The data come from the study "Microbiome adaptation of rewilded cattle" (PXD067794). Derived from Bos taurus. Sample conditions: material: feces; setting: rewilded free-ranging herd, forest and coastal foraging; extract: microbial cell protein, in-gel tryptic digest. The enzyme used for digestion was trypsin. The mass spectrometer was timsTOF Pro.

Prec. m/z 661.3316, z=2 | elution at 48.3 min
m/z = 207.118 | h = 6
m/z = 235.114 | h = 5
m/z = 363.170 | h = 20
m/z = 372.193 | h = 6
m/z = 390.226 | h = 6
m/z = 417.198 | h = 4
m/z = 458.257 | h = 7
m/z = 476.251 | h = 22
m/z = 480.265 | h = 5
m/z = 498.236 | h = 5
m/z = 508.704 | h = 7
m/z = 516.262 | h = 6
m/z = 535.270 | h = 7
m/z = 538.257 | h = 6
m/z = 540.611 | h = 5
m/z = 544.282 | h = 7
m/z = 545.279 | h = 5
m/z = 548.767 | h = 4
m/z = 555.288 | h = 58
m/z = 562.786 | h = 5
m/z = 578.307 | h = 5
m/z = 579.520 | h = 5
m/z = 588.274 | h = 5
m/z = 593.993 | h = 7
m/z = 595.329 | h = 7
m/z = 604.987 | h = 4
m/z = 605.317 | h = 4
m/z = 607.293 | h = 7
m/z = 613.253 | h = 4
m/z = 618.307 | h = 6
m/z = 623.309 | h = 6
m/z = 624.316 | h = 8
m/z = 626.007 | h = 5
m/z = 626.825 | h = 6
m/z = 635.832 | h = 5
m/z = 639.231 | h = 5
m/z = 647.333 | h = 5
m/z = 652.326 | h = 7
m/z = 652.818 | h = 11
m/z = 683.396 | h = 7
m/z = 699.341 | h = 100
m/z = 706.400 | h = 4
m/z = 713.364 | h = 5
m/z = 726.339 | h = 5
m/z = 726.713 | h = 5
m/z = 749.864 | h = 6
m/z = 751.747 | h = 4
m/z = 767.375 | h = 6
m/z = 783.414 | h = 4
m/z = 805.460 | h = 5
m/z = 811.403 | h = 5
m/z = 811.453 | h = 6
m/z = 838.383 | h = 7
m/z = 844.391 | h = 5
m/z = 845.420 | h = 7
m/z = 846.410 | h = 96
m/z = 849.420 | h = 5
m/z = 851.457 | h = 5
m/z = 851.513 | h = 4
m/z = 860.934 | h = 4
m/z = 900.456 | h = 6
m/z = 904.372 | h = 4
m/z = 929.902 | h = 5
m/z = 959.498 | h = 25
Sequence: SFQLFGSPPGQ[Deamidated]R
Probability correct: 0.85
Elemental formula: C60H88N16O18 | Precursor error: +1.8 ppm | Explained intensity: 59% | Backbone bonds with an ion: 5 of 11 | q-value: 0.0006
Peak identities: y7 699.341; y8 846.410; y5 555.288; y9 959.498; b4 476.251; b3 363.170; precursor-NH3++ 652.818; y6-H2O 624.316; y10-H2O++ 535.270; y10++ 544.282; precursor-H2O++ 652.326; b7 767.375; y5-NH3 538.257; b5-H2O 605.317